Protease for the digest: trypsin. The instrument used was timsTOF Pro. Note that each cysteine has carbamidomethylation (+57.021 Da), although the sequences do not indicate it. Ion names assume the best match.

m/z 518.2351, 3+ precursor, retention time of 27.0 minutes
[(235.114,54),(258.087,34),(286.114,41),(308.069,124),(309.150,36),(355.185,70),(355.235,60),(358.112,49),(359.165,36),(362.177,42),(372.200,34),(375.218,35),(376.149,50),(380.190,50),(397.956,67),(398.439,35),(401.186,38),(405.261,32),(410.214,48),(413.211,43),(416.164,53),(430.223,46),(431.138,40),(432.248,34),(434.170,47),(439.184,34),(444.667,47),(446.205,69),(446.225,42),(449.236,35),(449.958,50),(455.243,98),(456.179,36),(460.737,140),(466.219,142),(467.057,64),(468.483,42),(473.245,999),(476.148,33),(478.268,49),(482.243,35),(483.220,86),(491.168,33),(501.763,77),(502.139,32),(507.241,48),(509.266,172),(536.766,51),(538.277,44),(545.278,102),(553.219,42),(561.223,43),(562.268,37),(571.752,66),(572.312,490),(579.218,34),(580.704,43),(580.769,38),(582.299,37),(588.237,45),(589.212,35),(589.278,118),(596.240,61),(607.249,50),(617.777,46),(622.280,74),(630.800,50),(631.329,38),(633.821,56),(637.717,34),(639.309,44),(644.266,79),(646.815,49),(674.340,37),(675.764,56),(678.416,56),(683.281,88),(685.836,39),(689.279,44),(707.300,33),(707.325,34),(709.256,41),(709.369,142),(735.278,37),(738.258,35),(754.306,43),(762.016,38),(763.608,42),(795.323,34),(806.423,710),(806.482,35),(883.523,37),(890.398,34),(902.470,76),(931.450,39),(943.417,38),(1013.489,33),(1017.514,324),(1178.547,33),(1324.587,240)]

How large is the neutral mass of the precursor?
1551.683 Da, where the mass equals 3 times (m/z − 1.00728).

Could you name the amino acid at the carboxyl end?
R, that is, arginine.

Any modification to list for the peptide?
Yes. To report: oxidation on M3.

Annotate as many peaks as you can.
y5 = 473.25 | y6 +V = 572.31 | y7 +H = 709.37 | y7^2 = 355.19 | y8 +P = 806.42 | y9^2 +N = 460.74 | y10 +P = 1017.51 | y10^2 = 509.27 | y11^2 +C = 589.28 | y12 +M[Oxidation] = 1324.59 | b3 +DIM[Oxidation] = 376.15 | b11^2 = 617.78 | y4-NH3 = 359.17 | y5-H2O = 455.24 | y9-H2O = 902.47 | y11-NH3^2 = 580.77 | b6-CH4SO = 683.28 | internal CP = 258.09 | internal M[Oxidation]C = 308.07 | internal PNPHV = 545.28

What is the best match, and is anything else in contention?
DIM[Oxidation]CPNPHVPGGSR (high, 99%)